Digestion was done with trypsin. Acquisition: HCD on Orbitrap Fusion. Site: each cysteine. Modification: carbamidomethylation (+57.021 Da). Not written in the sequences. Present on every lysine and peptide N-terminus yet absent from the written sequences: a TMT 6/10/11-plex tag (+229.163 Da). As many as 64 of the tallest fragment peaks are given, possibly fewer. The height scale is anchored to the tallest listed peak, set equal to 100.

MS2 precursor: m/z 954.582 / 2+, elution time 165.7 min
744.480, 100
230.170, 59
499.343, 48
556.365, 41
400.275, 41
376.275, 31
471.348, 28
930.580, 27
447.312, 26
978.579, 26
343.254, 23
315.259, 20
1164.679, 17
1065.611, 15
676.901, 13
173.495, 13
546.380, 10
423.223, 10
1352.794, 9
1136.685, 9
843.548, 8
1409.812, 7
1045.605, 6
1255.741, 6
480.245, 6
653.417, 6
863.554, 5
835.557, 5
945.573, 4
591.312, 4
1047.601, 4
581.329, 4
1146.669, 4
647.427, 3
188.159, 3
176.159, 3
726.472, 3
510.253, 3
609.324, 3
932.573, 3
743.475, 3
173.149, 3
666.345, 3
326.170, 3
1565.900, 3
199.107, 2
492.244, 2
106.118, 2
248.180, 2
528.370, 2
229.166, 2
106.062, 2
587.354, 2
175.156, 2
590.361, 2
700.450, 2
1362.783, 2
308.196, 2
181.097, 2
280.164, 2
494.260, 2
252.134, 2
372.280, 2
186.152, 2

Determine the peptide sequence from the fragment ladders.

With a charge of 2+, the precursor at m/z 954.582 amounts to 1907.149 Da as a neutral molecule.

y ions, from the C-terminus, starting at water plus a proton (19.018):
y1 376.275: +357.257 = K(+229.16)
y2 447.312: +71.037 = A
y3 546.380: +99.068 = V
y4 647.427: +101.047 = T
y5 744.480: +97.053 = P
y6 843.548: +99.068 = V
y7 930.580: +87.032 = S
y8 1045.605: +115.025 = D
y10 1255.741: +210.136 = a gap, perhaps L/I + P
y11 1352.794: +97.053 = P
y12 1409.812: +57.018 = G
y? 1565.900: +156.088 = a gap, perhaps R, or G + V
Beyond the last y ion, up to the whole peptide (MH+): 342.26 = L/I with the terminal +229.16

Stepping through the b ions from the N-terminus, beginning from a proton (1.007):
b1 343.254: +342.247 = L/I with the terminal +229.16
b2 400.275: +57.021 = G
b3 499.343: +99.068 = V
b4 556.365: +57.022 = G
b5 653.417: +97.052 = P
b7 863.554: +210.137 = a gap, perhaps L/I + P
b8 978.579: +115.025 = D
b9 1065.611: +87.032 = S
b10 1164.679: +99.068 = V
b12 1362.783: +198.104 = a gap, perhaps P + T
Subtracting water and the last b ion from MH+: 527.36 = a gap, not read here

From these steps alone: LGVGP<210.137>DSVPTVAK. L stands for leucine or isoleucine, which have the same mass.

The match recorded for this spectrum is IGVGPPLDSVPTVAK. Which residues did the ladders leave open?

210.137: PL, 210.137 by calculation
Its calculated mass is 1907.150 Da, and the precursor gives 1907.149.

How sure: confident
Peak identities: 744.480: y5+ | 230.170: whole tag | 499.343: b3+ | 556.365: b4+ | 400.275: b2+ | 376.275: y1+ | 471.348: a3+ | 930.580: y7+ | 447.312: y2+ | 978.579: b8+ | 343.254: b1+ | 315.259: a1+ | 1164.679: b10+ | 1065.611: b9+ | 676.901: y11++ | 546.380: y3+ | 423.223: int. PPLD | 1352.794: y11+ | 1136.685: a10+ | 843.548: y6+ | 1409.812: y12+ | 1045.605: y8+ | 1255.741: y10+ | 653.417: b5+ | 863.554: b7+ | 835.557: a7+ | 945.573: prec-H2O++ | 1047.601: b9-H2O+ | 1146.669: b10-H2O+ | 647.427: y4+ | 726.472: y5-H2O+ | 510.253: int. PPLDS | 609.324: int. PPLDSV | 326.170: int. PLD | 1565.900: y14+ | 199.107: int. PT | 528.370: y3-H2O+ | 1362.783: b12+ | 308.196: int. PPL | 181.097: int. PT-H2O | 252.134: int. GPP | 372.280: a2+